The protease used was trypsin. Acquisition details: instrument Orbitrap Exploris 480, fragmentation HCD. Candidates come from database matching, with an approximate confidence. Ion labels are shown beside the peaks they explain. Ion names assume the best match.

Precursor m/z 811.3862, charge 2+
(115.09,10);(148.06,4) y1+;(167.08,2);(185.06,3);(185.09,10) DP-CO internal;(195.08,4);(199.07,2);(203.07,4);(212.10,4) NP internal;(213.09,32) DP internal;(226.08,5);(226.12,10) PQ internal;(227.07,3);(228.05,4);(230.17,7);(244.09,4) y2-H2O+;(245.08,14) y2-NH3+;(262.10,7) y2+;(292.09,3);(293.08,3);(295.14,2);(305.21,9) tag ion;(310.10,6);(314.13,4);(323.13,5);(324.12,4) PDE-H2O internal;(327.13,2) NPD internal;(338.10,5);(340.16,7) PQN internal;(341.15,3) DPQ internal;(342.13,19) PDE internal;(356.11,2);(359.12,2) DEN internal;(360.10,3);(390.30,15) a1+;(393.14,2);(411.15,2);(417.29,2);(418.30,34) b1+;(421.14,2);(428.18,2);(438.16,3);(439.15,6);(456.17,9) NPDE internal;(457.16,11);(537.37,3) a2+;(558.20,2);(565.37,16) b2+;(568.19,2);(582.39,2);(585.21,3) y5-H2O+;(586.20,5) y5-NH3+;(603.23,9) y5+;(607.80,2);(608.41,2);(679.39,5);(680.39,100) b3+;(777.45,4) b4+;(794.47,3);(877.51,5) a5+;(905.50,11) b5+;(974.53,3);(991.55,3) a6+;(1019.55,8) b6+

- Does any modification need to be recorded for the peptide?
  Yes. What should be reported: a TMTpro tag on the N-terminus.

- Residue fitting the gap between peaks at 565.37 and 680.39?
  The distance between the peaks is 115.02, which fits the residue mass of aspartate (D), 115.03.

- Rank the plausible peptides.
  [+304.2071]-IFDPQNPDENE
Match confidence: 0.98